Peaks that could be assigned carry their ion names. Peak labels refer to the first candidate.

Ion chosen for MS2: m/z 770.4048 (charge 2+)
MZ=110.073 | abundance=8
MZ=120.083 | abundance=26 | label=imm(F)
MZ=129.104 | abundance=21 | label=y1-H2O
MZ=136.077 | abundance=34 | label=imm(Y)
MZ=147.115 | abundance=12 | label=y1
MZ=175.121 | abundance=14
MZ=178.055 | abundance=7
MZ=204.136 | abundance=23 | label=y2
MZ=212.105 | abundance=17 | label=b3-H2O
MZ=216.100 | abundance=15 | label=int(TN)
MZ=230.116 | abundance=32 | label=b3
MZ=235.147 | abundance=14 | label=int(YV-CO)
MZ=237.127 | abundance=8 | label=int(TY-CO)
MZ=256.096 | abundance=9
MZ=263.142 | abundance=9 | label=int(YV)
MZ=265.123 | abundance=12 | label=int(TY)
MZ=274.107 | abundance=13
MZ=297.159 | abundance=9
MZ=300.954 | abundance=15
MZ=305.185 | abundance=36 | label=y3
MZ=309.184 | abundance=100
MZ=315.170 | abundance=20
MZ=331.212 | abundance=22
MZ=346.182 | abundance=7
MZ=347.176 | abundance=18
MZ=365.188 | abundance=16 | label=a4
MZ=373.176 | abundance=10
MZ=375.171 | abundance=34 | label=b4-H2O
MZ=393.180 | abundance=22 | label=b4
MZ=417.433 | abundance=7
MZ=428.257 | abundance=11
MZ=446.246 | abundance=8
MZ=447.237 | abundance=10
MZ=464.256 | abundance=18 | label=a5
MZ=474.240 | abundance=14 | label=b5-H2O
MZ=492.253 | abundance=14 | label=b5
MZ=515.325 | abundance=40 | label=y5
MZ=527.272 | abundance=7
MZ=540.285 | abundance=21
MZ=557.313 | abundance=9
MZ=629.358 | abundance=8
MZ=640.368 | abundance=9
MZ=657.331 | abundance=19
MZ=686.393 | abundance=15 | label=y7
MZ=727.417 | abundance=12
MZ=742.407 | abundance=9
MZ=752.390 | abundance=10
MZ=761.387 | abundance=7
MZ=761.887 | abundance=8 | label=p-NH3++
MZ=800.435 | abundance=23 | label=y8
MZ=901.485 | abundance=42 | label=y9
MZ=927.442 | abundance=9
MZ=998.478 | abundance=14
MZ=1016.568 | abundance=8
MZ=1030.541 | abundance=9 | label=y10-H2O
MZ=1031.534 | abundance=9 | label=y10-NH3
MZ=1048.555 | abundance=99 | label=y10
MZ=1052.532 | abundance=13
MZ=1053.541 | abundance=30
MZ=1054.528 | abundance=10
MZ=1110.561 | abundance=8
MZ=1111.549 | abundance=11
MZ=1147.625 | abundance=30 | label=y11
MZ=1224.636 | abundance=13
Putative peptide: GATYVFTNGNPITGK (confidence 0.99)
Elemental formula: C69H106N18O22
Theoretical neutral mass: 1538.7729 Da
Precursor error: +14.4 ppm
Matched intensity: 56%
Bonds covered: 10 of 14
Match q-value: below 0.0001
Measured neutral mass: 1538.795 Da
Order taken from the database: G1-T3, G9-N10, P11-I12

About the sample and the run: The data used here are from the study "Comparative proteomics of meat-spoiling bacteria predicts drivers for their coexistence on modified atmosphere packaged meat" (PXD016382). Sample conditions: material: bacterial cells; medium: meat simulation medium; time: exponential growth phase. Digestion enzyme: trypsin. How were the spectra acquired? On Q Exactive HF-X, using HCD.